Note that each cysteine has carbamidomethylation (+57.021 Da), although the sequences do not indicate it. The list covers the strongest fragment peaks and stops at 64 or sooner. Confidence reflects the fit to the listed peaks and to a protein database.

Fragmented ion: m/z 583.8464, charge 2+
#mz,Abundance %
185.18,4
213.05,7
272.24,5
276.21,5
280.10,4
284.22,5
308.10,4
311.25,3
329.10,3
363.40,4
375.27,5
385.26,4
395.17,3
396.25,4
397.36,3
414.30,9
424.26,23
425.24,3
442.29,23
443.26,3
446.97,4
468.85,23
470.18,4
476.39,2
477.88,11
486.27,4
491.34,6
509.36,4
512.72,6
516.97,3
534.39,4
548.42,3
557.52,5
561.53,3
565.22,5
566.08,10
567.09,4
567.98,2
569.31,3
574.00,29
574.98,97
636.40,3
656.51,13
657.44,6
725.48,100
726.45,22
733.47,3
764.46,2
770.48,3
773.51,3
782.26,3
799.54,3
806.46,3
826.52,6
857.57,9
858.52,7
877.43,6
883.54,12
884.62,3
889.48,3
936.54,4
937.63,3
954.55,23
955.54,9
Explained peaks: 272.24 [y_2 +PR] | 385.26 [y_3 +L] | 486.27 [y_4 +T] | 557.52 [y_5 +A] | 725.48 [y_7 +PA] | 826.52 [y_8 +T] | 883.54 [y_9 +G] | 954.55 [y_10 +A] | 477.88 [y_10(2+)] | 534.39 [y_11(2+) +L] | 284.22 [b_3 +VLA] | 442.29 [b_5 +GT] | 936.54 [y_10-H2O] | 468.85 [y_10-H2O(2+)] | 424.26 [b_5-H2O] | 764.46 [b_9-H2O] | 185.18 [a_2] | 414.30 [a_5] | 574.98 [precursor-H2O(2+)] | 425.24 [b_5-H2O isotope] | 443.26 [b_5 isotope] | 726.45 [y_7 isotope] | 884.62 [y_9 isotope] | 955.54 [y_10 isotope]
Peptide: VLAGTPAATLPR
Posterior probability: 99%
Alternative assignments: n/a
Modified residues: none
Molecular formula: C52H91N15O15
Explained intensity: 67%
Bond coverage: 9 of 11
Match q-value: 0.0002
Precursor neutral mass: 1165.678 Da
Stretches of unproven order: P6-A7, P11-R12

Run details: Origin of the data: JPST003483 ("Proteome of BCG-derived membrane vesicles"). This one is from Mycobacterium tuberculosis variant bovis BCG. Conditions of this sample: strain: BCG; material: membrane vesicles; extract: SDS-PAGE in-gel tryptic digest. Proteolytic enzyme: trypsin. The instrument used was LTQ Orbitrap Velos Pro. Fragment m/z values are accurate only to about 0.5.